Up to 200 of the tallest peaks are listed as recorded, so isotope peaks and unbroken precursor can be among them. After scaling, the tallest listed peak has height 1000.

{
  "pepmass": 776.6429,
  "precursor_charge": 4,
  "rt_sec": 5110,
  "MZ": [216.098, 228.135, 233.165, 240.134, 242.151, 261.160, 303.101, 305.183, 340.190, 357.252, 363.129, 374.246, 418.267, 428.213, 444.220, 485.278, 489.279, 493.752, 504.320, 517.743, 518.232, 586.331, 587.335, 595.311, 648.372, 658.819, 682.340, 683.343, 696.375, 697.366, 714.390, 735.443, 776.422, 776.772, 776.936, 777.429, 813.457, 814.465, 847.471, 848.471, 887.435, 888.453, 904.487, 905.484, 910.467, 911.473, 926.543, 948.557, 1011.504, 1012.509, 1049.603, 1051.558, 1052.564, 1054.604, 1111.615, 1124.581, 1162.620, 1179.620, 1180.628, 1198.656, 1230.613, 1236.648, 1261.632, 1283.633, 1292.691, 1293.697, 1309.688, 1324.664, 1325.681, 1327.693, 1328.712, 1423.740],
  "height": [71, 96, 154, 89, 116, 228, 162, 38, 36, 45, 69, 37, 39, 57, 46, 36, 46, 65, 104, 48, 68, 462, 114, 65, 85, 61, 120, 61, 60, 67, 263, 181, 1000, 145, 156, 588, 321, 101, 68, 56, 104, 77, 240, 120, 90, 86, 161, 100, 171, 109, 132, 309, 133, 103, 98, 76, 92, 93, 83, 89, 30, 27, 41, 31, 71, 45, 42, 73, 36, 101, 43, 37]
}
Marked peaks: 303.101 b2, 595.311 y4, 682.340 y5, 683.343 y5+i, 910.467 y7, 911.473 y7+i, 1011.504 y8, 1012.509 y8+i, 1124.581 y9, 1324.664 y11, 1423.740 y12
Match: [Acetyl]-MEAPTTQPVKQENLAVEALTLDSPWHR, 90%
PTMs: acetylation on the N-terminus
Calculated monoisotopic mass: 3102.5444 Da
Explained intensity: 12%
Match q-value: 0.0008
Protein: Zinc finger protein 444 (Zfp444, Q3TDV8)
Protein positions: 1-27
Protein's organism: Mus musculus
Measured neutral mass: 3102.542 Da

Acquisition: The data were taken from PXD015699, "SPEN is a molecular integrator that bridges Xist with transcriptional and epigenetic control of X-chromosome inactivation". Material from Mus musculus was analysed. Digest: trypsin. Acquisition: HCD on Q Exactive HF-X.